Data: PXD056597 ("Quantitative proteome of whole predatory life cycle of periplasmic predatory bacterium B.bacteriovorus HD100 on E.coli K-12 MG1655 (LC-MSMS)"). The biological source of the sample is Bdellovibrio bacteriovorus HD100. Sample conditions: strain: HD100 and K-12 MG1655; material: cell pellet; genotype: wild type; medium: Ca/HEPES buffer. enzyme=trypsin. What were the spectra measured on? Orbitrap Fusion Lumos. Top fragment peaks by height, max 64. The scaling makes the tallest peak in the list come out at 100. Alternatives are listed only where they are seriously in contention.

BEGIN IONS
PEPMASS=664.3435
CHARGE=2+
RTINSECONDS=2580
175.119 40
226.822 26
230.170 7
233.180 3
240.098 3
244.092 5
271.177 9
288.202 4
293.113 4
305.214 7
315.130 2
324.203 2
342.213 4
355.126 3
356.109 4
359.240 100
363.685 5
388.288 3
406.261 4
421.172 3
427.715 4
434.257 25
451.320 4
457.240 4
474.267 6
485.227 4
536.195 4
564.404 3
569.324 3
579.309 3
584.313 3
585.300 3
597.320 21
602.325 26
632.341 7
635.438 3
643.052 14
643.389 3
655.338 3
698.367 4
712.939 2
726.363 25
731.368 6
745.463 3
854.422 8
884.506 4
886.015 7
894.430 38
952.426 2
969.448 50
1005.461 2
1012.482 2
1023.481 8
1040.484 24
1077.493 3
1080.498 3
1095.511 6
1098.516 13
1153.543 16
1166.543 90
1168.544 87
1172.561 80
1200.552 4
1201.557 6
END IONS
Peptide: (+304.21)-EYEQDALR
Posterior probability: 0.99
Chemical formula: C51[13C]7H91N13[15N]2O20
Calculated monoisotopic mass: 1326.6740 Da
Intensity explained: 50%
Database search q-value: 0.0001
Species: Bdellovibrio bacteriovorus
Residues the ladder does not order: none
Labelled peaks:
- 175.119: y1
- 288.202: y2
- 359.240: y3
- 474.267: y4
- 602.325: y5
- 731.368: y6
- 894.430: y7
- 434.257: b1
- 597.320: b2
- 726.363: b3
- 854.422: b4
- 969.448: b5
- 1040.484: b6
- 271.177: y2-NH3
- 342.213: y3-NH3
- 457.240: y4-NH3
- 584.313: y5-H2O
- 585.300: y5-NH3
- 579.309: b2-H2O
- 952.426: b5-NH3
- 406.261: a1
- 569.324: a2
- 698.367: a3
- 655.338: precursor-H2O(2+)
- 244.092: QD internal
- 293.113: YE internal
- 315.130: QDA internal
- 421.172: YEQ internal
- 536.195: YEQD internal
- 305.214: intact tag